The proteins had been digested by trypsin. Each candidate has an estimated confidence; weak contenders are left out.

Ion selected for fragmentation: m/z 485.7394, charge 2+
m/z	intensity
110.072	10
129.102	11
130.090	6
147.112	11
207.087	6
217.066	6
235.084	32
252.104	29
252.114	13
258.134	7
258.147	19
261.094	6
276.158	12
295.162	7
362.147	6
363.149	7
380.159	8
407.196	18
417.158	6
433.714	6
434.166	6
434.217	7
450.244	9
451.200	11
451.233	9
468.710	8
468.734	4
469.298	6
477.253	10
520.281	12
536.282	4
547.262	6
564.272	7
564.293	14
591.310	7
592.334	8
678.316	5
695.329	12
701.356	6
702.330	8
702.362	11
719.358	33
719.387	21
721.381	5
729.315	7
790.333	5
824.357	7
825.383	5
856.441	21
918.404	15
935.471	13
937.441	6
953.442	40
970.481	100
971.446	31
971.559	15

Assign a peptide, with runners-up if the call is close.
* NHQAIMEK	99%

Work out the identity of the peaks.
imm H at 110.072, y1-H2O at 129.102, y1 at 147.112, b2-NH3 at 235.084, b2 at 252.114, y2-H2O at 258.147, y2 at 276.158, y3 at 407.196, internal HQAI at 450.244, b4 at 451.200, y4 at 520.281, b5-NH3 at 547.262, b5 at 564.293, y5 at 591.310, b6-NH3 at 678.316, b6 at 695.329, y6-H2O at 701.356, y6-NH3 at 702.362, y6 at 719.387, b7 at 824.357, y7 at 856.441, prec at 970.481

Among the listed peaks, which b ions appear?
b2, b4, b5, b6 and b7.

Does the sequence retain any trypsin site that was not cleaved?
None present.

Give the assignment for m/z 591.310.
m/z 591.310 corresponds to y5, i.e. the last 5 residues (AIMEK), charge 1+.

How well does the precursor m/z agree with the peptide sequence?
The theoretical value, m/z 485.7424, yields a relative error of -6.1 ppm.